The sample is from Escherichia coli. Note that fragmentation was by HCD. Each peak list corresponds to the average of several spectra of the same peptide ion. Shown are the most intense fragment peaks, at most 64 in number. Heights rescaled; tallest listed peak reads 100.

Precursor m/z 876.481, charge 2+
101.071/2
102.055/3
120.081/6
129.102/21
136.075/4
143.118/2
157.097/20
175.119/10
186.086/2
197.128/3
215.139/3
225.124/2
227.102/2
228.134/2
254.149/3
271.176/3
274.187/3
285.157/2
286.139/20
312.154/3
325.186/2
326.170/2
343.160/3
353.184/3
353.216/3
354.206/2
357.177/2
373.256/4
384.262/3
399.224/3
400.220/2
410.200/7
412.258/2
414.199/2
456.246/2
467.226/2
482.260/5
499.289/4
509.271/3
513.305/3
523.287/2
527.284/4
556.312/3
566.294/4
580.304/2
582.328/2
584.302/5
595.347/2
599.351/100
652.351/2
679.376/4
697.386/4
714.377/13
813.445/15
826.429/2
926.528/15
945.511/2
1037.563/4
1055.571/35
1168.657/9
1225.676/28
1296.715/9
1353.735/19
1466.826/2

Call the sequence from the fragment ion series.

Since the precursor at m/z 876.481 has charge 2+, its neutral mass is 1750.947 Da.

y series (read from the C-terminus; start 19.018, water plus a proton):
y1 175.119: +156.101 = R
y2 274.187: +99.068 = V
y3 373.256: +99.069 = V
y5 599.351: +226.095 = a mass that would fit E + P
y6 714.377: +115.026 = D
y7 813.445: +99.068 = V
y8 926.528: +113.083 = L/I
y9 1055.571: +129.043 = E
y10 1168.657: +113.086 = L/I
y11 1225.676: +57.019 = G
y12 1296.715: +71.039 = A
y13 1353.735: +57.020 = G
y14 1466.826: +113.091 = L/I
MH+ minus the last y ion: 285.13 = a mass that would fit E + R, or V + W

b series, read from the N-terminus, starting from a proton (1.007):
b 157.097: +156.090 = a mass that would fit R, or G + V
b 286.139: +129.042 = E
b 399.224: +113.085 = L/I
b 456.246: +57.022 = G
b 527.284: +71.038 = A
b 584.302: +57.018 = G
b 697.386: +113.084 = L/I
b 826.429: +129.043 = E

Result: <156.090>ELGAGLELVD<226.095>VVR, incomplete where a mass is shown. Any L could be I.

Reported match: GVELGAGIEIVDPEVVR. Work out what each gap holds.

156.090: GV, 156.090 by calculation
226.095: PE, 226.095 by calculation
Peptide mass: 1750.947 Da (calculated).

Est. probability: 0.99
Fragment assignments:
m/z 102.055: immonium E
m/z 129.102: a2
m/z 157.097: b2
m/z 175.119: y1
m/z 186.086: int. GAG
m/z 227.102: int. PE
m/z 274.187: y2
m/z 286.139: b3
m/z 312.154: int. VDP
m/z 326.170: int. PEV
m/z 373.256: y3
m/z 399.224: b4
m/z 456.246: b5
m/z 499.289: a6
m/z 509.271: b6-H2O
m/z 527.284: b6
m/z 556.312: a7
m/z 566.294: b7-H2O
m/z 582.328: y5-NH3
m/z 584.302: b7
m/z 599.351: y5
m/z 679.376: b8-H2O
m/z 697.386: b8
m/z 714.377: y6
m/z 813.445: y7
m/z 826.429: b9
m/z 926.528: y8
m/z 1037.563: y9-H2O
m/z 1055.571: y9
m/z 1168.657: y10
m/z 1225.676: y11
m/z 1296.715: y12
m/z 1353.735: y13
m/z 1466.826: y14